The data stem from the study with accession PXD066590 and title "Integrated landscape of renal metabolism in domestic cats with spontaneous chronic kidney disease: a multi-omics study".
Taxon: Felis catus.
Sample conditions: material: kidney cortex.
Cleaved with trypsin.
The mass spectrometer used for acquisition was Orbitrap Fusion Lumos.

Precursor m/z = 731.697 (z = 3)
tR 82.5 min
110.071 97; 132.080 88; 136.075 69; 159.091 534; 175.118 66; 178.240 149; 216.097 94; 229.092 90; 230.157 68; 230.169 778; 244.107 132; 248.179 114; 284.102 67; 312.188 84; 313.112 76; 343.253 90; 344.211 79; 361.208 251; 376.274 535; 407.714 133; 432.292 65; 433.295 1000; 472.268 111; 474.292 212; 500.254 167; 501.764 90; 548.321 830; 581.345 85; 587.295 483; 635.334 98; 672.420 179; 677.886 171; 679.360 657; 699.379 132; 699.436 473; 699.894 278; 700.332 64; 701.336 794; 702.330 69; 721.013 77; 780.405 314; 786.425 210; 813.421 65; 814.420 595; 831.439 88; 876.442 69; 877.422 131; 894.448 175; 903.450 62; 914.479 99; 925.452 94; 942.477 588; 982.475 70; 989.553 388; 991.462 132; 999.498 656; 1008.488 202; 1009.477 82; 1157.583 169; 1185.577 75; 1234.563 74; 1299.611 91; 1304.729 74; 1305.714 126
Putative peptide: [TMT6plex]-NQDNLQGWNNTMDGK[TMT6plex]
Estimated probability: 99%
Lower-ranked matches: nothing close
Elemental formula: C86[13C]8H147N25[15N]2O31S; Backbone bonds with an ion: 14 of 14; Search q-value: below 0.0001; Protein: UMP-CMP kinase (CMPK1, A0ABI7ZKT1)
Peak labels:
  159.091 imm(W)
  216.097 internal NT
  229.092 internal NN
  230.169 cleaved tag
  244.107 internal GW
  344.211 b1
  376.274 y1
  433.295 y2
  472.268 b2
  548.321 y3
  587.295 b3
  679.360 y4
  701.336 b4
  780.405 y5
  786.425 a5
  814.420 b5
  876.442 y6-18
  877.422 y6-17
  894.448 y6
  914.479 a6
  925.452 b6-17
  942.477 b6
  982.475 b7-17
  991.462 y7-17
  999.498 b7
  1008.488 y7
  1157.583 a8
  1185.577 b8
  1234.563 y9-17
  1299.611 b9